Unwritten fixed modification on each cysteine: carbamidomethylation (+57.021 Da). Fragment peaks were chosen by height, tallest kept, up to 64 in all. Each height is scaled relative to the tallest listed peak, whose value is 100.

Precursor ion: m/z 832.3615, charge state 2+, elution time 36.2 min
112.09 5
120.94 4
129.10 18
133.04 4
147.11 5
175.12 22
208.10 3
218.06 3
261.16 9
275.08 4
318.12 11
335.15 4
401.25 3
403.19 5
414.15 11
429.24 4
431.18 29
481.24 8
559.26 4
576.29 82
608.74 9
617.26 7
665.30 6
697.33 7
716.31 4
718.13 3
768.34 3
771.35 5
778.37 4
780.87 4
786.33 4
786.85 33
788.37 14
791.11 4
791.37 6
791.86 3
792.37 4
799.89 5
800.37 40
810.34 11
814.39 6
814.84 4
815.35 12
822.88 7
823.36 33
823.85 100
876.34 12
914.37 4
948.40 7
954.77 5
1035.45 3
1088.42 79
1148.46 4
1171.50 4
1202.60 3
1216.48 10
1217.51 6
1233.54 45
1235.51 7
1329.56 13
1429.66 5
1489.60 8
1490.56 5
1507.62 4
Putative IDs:
* CGGRPTSCPDQLCR (0.99)
Monoisotopic mass: 1662.7025 Da
Precursor mass error: +3.6 ppm
Intensity explained: 66%
Backbone bonds with an ion: 9 of 13
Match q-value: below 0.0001
Measured neutral mass: 1662.708 Da
Stretches of unproven order: C1-G2, P5-S7, P9-D10
Peak assignments:
m/z 175.12: y1
m/z 335.15: y2
m/z 576.29: y4
m/z 788.37: y6
m/z 948.40: y7
m/z 1233.54: y10
m/z 617.26: y10^2
m/z 218.06: b2
m/z 275.08: b3
m/z 431.18: b4
m/z 716.31: b7
m/z 876.34: b8
m/z 1088.42: b10
m/z 1216.48: b11
m/z 608.74: b11^2
m/z 1329.56: b12
m/z 1489.60: b13
m/z 318.12: y2-NH3
m/z 559.26: y4-NH3
m/z 771.35: y6-NH3
m/z 414.15: b4-NH3
m/z 133.04: a1
m/z 403.19: a4
m/z 823.36: precursor-H2O^2
m/z 823.85: precursor-NH3^2
m/z 112.09: immonium R-NH3

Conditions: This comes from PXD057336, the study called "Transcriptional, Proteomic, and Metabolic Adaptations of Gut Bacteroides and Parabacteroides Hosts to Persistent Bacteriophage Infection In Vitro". Proteins were cut into peptides with trypsin. Data were collected with HCD fragmentation on Orbitrap Exploris 480.